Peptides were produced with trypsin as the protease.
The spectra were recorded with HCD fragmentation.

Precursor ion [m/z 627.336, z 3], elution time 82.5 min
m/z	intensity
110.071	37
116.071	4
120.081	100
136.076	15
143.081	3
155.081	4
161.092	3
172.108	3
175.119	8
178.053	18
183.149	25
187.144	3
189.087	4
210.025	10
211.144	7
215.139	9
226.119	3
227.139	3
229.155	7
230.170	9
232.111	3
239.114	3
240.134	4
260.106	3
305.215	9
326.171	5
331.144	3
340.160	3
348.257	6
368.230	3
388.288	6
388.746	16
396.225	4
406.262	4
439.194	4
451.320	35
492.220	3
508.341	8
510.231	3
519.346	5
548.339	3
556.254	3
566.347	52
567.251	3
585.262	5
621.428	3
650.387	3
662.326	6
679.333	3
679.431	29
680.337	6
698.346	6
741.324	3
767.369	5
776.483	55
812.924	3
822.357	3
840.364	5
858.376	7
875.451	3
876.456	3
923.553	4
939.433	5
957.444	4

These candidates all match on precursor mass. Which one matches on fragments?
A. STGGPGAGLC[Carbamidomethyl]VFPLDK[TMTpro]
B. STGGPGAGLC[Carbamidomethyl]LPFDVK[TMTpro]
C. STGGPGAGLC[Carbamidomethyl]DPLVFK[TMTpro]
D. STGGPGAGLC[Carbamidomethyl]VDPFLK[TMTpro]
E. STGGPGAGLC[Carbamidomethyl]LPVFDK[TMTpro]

Result: A, STGGPGAGLC[Carbamidomethyl]VFPLDK[TMTpro]. Tally of matched b and y ions: 11 for A, 5 for B, 5 for C, 7 for D and 6 for E.

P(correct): 99%
Peak labels: 120.08 -> immonium F; 155.08 -> GP internal; 161.09 -> a2; 183.15 -> PL-28 internal; 189.09 -> b2; 211.14 -> PL internal; 226.12 -> PGA internal; 232.11 -> C[Carbamidomethyl]V-28 internal; 260.11 -> C[Carbamidomethyl]V internal; 305.22 -> cleaved tag; 326.17 -> PLD internal; 331.14 -> GLC[Carbamidomethyl] internal; 388.75 -> y4^2; 396.23 -> PGAGL internal; 439.19 -> b6-18; 451.32 -> y1; 510.23 -> b7-18; 548.34 -> y2-18; 556.25 -> PGAGLC[Carbamidomethyl] internal; 566.35 -> y2; 567.25 -> b8-18; 585.26 -> b8; 679.43 -> y3; 680.34 -> b9-18; 698.35 -> b9; 776.48 -> y4; 840.36 -> b10-18; 858.38 -> b10; 923.55 -> y5; 939.43 -> b11-18; 957.44 -> b11